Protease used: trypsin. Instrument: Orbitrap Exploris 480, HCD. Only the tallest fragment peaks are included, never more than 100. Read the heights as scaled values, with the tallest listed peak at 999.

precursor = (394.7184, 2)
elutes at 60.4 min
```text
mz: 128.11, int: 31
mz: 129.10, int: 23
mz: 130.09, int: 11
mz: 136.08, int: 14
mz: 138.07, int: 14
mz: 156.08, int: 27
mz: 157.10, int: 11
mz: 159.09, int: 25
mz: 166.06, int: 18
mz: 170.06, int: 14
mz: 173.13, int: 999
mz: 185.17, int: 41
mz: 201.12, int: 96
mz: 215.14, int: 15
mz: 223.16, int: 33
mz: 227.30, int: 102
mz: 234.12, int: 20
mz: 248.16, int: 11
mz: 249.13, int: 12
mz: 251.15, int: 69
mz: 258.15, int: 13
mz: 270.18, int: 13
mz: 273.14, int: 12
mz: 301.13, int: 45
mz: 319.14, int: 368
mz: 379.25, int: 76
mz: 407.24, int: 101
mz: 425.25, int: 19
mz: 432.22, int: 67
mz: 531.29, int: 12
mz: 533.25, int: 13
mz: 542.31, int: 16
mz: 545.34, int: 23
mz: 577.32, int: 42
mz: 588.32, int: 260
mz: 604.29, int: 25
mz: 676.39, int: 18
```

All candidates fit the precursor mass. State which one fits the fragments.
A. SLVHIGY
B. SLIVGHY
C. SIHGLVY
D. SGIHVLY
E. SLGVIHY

E

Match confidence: 90%
Matched peaks: y2 at 319.14, y3 at 432.22, y4 at 531.29, y5 at 588.32, b2 at 201.12, b3 at 258.15, y2-18 at 301.13, a2 at 173.13, GV-28 internal at 129.10, GV internal at 157.10, IH-28 internal at 223.16, IH internal at 251.15, LGV internal at 270.18, GVIH internal at 407.24, imm(Y) at 136.08